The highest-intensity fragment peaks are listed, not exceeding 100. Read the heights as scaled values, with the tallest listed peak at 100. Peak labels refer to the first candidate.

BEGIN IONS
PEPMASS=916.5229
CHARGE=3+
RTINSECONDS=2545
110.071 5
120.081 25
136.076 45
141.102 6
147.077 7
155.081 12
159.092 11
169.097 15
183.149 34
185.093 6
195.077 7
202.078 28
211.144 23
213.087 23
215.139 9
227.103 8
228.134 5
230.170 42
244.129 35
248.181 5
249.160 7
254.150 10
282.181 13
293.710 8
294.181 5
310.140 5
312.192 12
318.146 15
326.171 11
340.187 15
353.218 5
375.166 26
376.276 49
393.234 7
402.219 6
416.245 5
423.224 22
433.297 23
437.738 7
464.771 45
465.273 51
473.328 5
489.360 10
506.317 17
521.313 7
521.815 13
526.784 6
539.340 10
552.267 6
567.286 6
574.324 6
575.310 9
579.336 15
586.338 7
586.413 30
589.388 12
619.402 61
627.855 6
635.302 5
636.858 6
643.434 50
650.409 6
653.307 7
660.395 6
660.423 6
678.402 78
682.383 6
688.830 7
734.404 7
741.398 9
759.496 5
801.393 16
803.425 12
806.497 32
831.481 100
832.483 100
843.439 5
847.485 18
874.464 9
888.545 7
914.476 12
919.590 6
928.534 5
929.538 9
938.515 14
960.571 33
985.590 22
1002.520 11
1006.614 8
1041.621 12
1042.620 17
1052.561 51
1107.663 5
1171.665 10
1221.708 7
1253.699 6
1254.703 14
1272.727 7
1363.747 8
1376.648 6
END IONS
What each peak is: [(376.276, "y1 +K(+229.16)"), (433.297, "y2 +G"), (589.388, "y4 +GV"), (660.423, "y5 +A"), (759.496, "y6 +V"), (888.545, "y7 +E"), (985.590, "y8 +P"), (1171.665, "y9 +W"), (586.338, "y9 2+"), (1272.727, "y10 +T"), (636.858, "y10 2+"), (734.404, "b4"), (847.485, "b5 +L"), (960.571, "b6 +I"), (1254.703, "y10-H2O"), (627.855, "y10-H2O 2+"), (136.076, "immonium Y"), (159.092, "immonium W"), (230.170, "intact tag")]
Ranking: {"(+229.16)-INYNLIPGVVYTWPEVAGVGK(+229.16)": "confident"}
Formula: C125[13C]8H205N27[15N]2O33 | Calculated mass: 2746.5464 Da | Precursor error: +0.2 ppm | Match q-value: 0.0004 | Observed mass: 2746.547 Da

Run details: Origin (species): Chryseobacterium sp. P567. The sample: strain: WX1; material: cells; time: 24 h; medium: doxycycline degradation medium. Proteolysis was carried out with trypsin. Setup: Orbitrap Exploris 480, HCD.